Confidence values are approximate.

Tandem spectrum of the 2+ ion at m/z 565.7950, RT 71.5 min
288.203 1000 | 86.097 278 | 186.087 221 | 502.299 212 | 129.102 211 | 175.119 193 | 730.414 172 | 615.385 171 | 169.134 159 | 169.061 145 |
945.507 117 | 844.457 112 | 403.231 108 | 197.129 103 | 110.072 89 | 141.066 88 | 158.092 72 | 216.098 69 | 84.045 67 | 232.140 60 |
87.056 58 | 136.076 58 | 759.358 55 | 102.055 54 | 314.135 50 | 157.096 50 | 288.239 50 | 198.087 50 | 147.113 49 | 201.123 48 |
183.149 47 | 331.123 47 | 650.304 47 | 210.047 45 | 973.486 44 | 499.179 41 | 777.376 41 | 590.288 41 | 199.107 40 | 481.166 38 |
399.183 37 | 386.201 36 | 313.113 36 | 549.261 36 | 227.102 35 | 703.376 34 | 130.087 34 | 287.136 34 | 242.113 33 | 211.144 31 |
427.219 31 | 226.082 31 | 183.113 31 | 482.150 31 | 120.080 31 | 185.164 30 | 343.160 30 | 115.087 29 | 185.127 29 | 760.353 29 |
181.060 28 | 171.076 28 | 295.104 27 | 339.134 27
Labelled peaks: 175.119: y1, 288.203: y2, 403.231: y3, 502.299: y4, 615.385: y5, 730.414: y6, 844.457: y7, 945.507: y8, 186.087: b2, 287.136: b3, 386.201: y3-NH3, 169.061: b2-NH3, 499.179: b5-NH3, 158.092: a2, 198.087: internal NT-H2O, 216.098: internal NT, 313.113: internal TND-H2O, 331.123: internal TND, 343.160: internal NDI, 86.097: L/I immonium, 87.056: N immonium
Ranked matches:
1. ANTNDIVDIR (confidence 99%)
Mods: none
Elemental formula: C46H79N15O18
Matched intensity: 60%
Bond coverage: 8 of 9
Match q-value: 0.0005
Protein: BTB domain-containing protein (CELE_F46G10.1, Q20476)
Protein positions: 151-160
Order not fixed by the main ion series: A1-N2

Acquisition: The study's record names Caenorhabditis elegans and Homo sapiens. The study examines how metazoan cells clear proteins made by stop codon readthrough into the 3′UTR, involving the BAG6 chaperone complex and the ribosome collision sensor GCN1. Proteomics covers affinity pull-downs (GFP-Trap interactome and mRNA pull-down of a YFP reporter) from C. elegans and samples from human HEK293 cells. Digestion was done with trypsin. Setup: Q Exactive HF, HCD.